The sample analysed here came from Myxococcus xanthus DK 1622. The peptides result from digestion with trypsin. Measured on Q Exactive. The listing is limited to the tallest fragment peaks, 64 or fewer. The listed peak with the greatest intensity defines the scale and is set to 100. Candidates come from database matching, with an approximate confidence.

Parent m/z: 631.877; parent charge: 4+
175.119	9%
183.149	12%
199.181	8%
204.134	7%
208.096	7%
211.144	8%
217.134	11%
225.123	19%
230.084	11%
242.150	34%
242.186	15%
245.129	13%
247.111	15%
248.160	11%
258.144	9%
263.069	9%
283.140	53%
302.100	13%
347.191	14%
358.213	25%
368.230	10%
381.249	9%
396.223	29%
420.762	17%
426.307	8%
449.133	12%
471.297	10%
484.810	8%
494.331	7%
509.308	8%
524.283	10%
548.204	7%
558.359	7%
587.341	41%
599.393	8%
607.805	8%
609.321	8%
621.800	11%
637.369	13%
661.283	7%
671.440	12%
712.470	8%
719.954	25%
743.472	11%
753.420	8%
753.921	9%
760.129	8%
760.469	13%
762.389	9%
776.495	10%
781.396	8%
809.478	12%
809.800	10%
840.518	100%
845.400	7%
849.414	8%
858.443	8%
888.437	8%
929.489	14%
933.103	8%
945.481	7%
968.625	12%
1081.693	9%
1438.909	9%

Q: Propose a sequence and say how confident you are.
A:
1. VM(ox)DGEIALKLPFLLKPLGLIAEK [99%]

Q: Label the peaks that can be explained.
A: b(2) (247.11), y(2)-18 (258.14), DGE internal (302.10), y(3) (347.19), LPF internal (358.21), PLGL internal (381.25), y(8)^2+ (420.76), IALK internal (426.31), M(ox)DGE internal (449.13), LPFL internal (471.30), y(9)^2+ (484.81), PLGLI internal (494.33), b(5) (548.20), PFLLK internal (599.39), b(6) (661.28), y(13)^2+ (719.95), y(7) (743.47), y(21)^3+ (760.13), y(21)^3+ 13C (760.47), y(14)^2+ (776.50), y(8) (840.52), b(8) (845.40), y(9) (968.63), y(10) (1081.69), y(13) (1438.91)

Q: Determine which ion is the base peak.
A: What appears at m/z 840.518 is y(8), namely the last 8 residues (PLGLIAEK), charge 1+.

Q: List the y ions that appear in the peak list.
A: y3, y7, y8, y9, y10, y13, y14 and y21.

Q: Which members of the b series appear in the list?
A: b2, b5, b6 and b8.

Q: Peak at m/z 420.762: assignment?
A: m/z 420.762, ion y(8)^2+, the last 8 residues (PLGLIAEK), charge 2+.